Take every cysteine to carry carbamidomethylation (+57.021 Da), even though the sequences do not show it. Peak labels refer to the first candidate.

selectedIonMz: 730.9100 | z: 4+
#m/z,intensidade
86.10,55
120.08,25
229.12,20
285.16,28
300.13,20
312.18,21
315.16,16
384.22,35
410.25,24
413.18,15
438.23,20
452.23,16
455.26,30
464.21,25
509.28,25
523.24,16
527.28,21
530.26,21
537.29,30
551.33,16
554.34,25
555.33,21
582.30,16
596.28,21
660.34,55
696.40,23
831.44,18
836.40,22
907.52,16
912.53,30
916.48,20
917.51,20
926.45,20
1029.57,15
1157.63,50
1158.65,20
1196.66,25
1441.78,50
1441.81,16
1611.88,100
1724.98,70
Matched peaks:
- y4, 464.21
- y6 +PV, 660.34
- y9 +AGK, 916.48
- y10 +L, 1029.57
- y12 +GA, 1157.63
- y15 +GNI, 1441.78
- y17 +GL, 1611.88
- y18 +L, 1724.98
- y19++ +V, 912.53
- b3 +GNL, 285.16
- b4 +V, 384.22
- b5 +A, 455.26
- b6 +V, 554.34
- b13, 1196.66
- y3-H2O, 315.16
- b5-NH3, 438.23
- b6-NH3, 537.29
- b10-H2O, 907.52
- imm(L/I), 86.10
Top hit: GNLVAVISNGTAVLGLGNIGALAGKPVMEGK 90%
Modifications: none
Elemental formula: C128H222N36O39S
Matched intensity: 61%
Bonds covered: 13 of 30
From protein: NADP-dependent malic enzyme (maeB, P76558)
Position in protein: 64-94
Taxon: Escherichia coli

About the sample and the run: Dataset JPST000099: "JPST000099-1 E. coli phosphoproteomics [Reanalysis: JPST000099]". The sample material stems from Escherichia coli. The proteins were cleaved with trypsin. Mass spectrometer used: TripleTOF 5600.